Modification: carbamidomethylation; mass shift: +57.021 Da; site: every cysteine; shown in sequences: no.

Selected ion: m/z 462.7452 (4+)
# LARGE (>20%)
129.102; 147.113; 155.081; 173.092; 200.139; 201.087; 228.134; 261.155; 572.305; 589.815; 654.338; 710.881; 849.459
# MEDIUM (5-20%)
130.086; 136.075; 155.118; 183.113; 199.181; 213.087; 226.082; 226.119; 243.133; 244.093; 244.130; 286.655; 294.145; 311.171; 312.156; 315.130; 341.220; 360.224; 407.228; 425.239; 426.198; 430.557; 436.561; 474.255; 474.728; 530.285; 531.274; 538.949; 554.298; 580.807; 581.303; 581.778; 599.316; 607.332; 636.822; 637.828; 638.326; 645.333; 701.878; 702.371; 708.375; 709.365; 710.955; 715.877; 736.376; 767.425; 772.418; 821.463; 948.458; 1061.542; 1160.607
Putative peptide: AENLLEALREHPDVNK
Est. probability: 99%
Mods: none | Calculated monoisotopic mass: 1846.9537 Da | Precursor mass error: -1.1 ppm | Matched intensity: 71% | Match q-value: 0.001 | Measured neutral mass: 1846.952 Da | Specificity: one end was not made by the enzyme
Assigned peaks: 147.113: y1 | 261.155: y2 | 360.224: y3 | 572.305: y5 | 286.655: y5²⁺ | 709.365: y6 | 554.298: y9²⁺ | 589.815: y10²⁺ | 654.338: y11²⁺ | 436.561: y11³⁺ | 710.881: y12²⁺ | 474.255: y12³⁺ | 767.425: y13²⁺ | 201.087: b2 | 315.130: b3 | 129.102: y1-H2O | 130.086: y1-NH3 | 244.130: y2-NH3 | 1160.607: y10-H2O | 580.807: y10-H2O²⁺ | 581.303: y10-NH3²⁺ | 645.333: y11-H2O²⁺ | 701.878: y12-H2O²⁺ | 702.371: y12-NH3²⁺ | 173.092: a2 | 200.139: NL-CO internal | 213.087: PD internal | 226.082: EN-H2O internal | 228.134: NL internal | 243.133: LE internal | 244.093: EN internal | 312.156: PDV internal | 341.220: NLL internal | 426.198: PDVN internal

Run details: Protease used: trypsin. Tandem mass spectra were obtained on Orbitrap Exploris 480 by means of HCD fragmentation.